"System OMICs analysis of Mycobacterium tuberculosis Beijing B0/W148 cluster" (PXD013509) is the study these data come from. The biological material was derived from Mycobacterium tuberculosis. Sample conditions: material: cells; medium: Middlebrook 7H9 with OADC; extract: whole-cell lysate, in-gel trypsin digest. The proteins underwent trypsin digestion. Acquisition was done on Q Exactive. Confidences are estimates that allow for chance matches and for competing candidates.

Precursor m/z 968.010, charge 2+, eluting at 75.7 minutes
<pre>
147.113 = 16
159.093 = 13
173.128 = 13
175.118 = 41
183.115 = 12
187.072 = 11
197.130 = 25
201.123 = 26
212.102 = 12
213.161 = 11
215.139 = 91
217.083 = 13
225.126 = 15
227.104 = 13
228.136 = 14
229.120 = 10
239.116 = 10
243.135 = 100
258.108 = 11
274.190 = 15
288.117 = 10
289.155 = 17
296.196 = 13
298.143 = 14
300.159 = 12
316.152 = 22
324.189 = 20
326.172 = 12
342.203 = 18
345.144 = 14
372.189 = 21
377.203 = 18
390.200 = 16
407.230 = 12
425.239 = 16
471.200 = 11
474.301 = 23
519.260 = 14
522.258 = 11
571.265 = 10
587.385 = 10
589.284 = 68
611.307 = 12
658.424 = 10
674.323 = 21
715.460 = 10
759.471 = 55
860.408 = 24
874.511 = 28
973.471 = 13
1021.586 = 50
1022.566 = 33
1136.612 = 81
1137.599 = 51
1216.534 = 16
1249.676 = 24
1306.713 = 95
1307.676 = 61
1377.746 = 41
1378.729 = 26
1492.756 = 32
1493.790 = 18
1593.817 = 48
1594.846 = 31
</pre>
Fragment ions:
- 173.128: int VT-CO
- 175.118: y1
- 183.115: int VT-H2O
- 187.072: int DA
- 201.123: int VT
- 213.161: int LV
- 215.139: a2
- 217.083: int TD
- 225.126: b2-H2O
- 229.120: int LD
- 243.135: b2
- 274.190: y2
- 288.117: int TDA
- 298.143: int VTD-H2O
- 316.152: int VTD
- 324.189: b3-H2O
- 342.203: b3
- 345.144: int TDAG
- 425.239: b4-H2O
- 474.301: y4
- 587.385: y5
- 611.307: b6-H2O
- 658.424: y6
- 759.471: y7
- 874.511: y8
- 1021.586: y9
- 1136.612: y10
- 1249.676: y11
- 1306.713: y12
- 1377.746: y13
- 1492.756: y14
- 1593.817: y15
Candidate peptides:
1. ELVTDAGLDFDTALTVVR, 99%
Molecular formula: C85H139N21O30 | Calculated monoisotopic mass: 1933.9997 Da | Intensity explained: 60% | From protein: Glycogen phosphorylase (glgP, P9WMW1) | Protein positions: 300-317 | Organism: Mycobacterium tuberculosis